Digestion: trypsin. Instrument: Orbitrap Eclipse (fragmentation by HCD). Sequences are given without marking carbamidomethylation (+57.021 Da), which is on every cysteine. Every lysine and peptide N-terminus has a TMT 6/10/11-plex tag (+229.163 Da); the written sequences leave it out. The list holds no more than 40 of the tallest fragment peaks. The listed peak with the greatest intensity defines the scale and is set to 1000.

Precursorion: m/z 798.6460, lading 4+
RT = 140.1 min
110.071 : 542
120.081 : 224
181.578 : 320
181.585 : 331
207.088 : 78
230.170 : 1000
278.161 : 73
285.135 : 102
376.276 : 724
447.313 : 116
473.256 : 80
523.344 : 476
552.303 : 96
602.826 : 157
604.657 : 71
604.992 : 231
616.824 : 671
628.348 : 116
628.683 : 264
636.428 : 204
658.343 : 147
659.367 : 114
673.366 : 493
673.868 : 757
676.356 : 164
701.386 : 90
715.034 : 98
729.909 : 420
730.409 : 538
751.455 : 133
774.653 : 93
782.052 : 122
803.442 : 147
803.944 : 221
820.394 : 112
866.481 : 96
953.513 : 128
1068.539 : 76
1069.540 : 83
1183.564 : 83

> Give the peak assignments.
376.28 y1+
523.34 y2+
636.43 y3+
751.46 y4+
866.48 y5+
953.51 y6+
1068.54 y7+
1183.56 y8+
552.30 b5++
616.82 b6++
673.37 b7++
729.91 b8++
803.44 b9++
285.14 int FH
110.07 immonium H
120.08 immonium F
230.17 intact tag
673.87 b7++ M+1
730.41 b8++ M+1
803.94 b9++ M+1
1069.54 y7+ M+1

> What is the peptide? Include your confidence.
EEKEEEIIFHS(ph)VDDSDDLFK
Certainty: high

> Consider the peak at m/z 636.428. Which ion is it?
The ion y3+ accounts for m/z 636.428: the last 3 residues (LFK), charge 1+.

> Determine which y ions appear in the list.
y1, y2, y3, y4, y5, y6, y7 and y8.